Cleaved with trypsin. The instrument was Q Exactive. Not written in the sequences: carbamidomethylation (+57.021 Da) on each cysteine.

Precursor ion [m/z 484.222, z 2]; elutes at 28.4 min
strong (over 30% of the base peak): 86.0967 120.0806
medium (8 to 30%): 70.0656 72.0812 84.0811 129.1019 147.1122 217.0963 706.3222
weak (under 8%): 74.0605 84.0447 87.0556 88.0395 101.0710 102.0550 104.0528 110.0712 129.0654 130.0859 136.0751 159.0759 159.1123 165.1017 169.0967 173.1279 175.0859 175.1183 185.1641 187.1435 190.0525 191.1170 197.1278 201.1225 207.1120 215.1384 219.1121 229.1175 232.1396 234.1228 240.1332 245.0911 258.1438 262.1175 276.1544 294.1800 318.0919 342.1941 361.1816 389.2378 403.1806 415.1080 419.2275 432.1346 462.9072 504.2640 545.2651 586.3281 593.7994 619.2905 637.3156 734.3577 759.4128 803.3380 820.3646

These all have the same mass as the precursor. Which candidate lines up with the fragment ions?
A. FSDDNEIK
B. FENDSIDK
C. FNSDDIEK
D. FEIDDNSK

FNSDDIEK, listed as C.

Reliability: confident
Peak annotations: 84.04 is imm E-H2O | 84.08 is imm K-NH3 | 86.10 is imm L/I | 87.06 is imm N | 88.04 is imm D | 102.06 is imm E | 120.08 is imm F | 129.10 is y1-H2O+ | 130.09 is y1-NH3+ | 147.11 is y1+ | 201.12 is internal-DI-CO | 229.12 is internal-DI | 234.12 is a2+ | 245.09 is b2-NH3+ | 258.14 is y2-H2O+ | 262.12 is b2+ | 276.15 is y2+ | 318.09 is internal-SDD | 389.24 is y3+ | 432.13 is internal-NSDD | 504.26 is y4+ | 619.29 is y5+ | 706.32 is y6+ | 803.34 is y7-NH3+ | 820.36 is y7+